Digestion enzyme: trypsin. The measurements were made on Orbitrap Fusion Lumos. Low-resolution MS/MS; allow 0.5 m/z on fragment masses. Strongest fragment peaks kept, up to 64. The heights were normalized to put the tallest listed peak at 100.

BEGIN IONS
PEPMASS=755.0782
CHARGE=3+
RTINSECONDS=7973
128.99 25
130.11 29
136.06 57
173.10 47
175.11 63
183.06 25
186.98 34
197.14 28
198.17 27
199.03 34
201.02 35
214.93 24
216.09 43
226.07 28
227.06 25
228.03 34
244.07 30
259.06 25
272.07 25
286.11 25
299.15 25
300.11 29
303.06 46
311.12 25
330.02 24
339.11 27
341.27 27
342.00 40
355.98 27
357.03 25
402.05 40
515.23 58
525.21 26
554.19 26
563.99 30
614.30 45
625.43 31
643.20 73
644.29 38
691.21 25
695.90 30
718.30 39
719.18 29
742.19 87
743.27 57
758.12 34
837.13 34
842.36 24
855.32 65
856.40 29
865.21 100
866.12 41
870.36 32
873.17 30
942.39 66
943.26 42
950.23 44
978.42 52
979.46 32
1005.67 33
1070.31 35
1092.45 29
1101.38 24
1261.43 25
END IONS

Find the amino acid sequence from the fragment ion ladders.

The precursor has m/z 755.0782 and charge 3+, which gives a neutral mass of 2262.213 Da.

y series, read from the C-terminus, starting from water plus a proton (19.018):
y1 175.11: +156.09 = R
y2 303.06: +127.95 = K/Q
y3 402.05: +98.99 = V
y4 515.23: +113.18 = L/I
y5 643.20: +127.97 = K/Q
y6 742.19: +98.99 = V
y7 855.32: +113.13 = L/I
y8 942.39: +87.07 = S
y9 1070.31: +127.92 = K/Q
From the last y ion up to MH+: 1192.91 = unidentified residues

b series, read from the N-terminus, beginning at a proton (1.007):
b(n) 186.98: +185.97 = possibly W, or A + D, or E + G, or S + V (order not shown)
b(n) 718.30: +531.32 = unidentified residues
b(n) 865.21: +146.91 = F
b(n) 978.42: +113.21 = L/I
b(n) 1092.45: +114.03 = N

b 1092.45 plus y 1070.31 differs from the neutral mass plus two protons by 101.47 = T

Together the steps give [gap 185.97][gap 531.32]FLNT(K/Q)SLV(K/Q)LV(K/Q)R, with each open stretch written as its mass. L stands for leucine or isoleucine, which have the same mass.

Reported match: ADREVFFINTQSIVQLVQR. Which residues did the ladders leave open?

185.97 Da is AD, whose residues add up to 186.064.
531.32 Da is REVF, whose residues add up to 531.281.
Whole peptide: calculated 2262.212 Da, measured 2262.213.

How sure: 0.99
Explained peaks:
* 175.11 = y(1)
* 303.06 = y(2)
* 402.05 = y(3)
* 515.23 = y(4)
* 643.20 = y(5)
* 742.19 = y(6)
* 855.32 = y(7)
* 942.39 = y(8)
* 1070.31 = y(9)
* 186.98 = b(2)
* 718.30 = b(6)
* 865.21 = b(7)
* 978.42 = b(8)
* 1092.45 = b(9)
* 554.19 = b(5)-NH3
* 286.11 = b(5)^2 or y(2)-NH3
* 644.29 = y(5)+i
* 856.40 = y(7)+i
* 866.12 = b(7)+i
* 943.26 = y(8)+i
* 979.46 = b(8)+i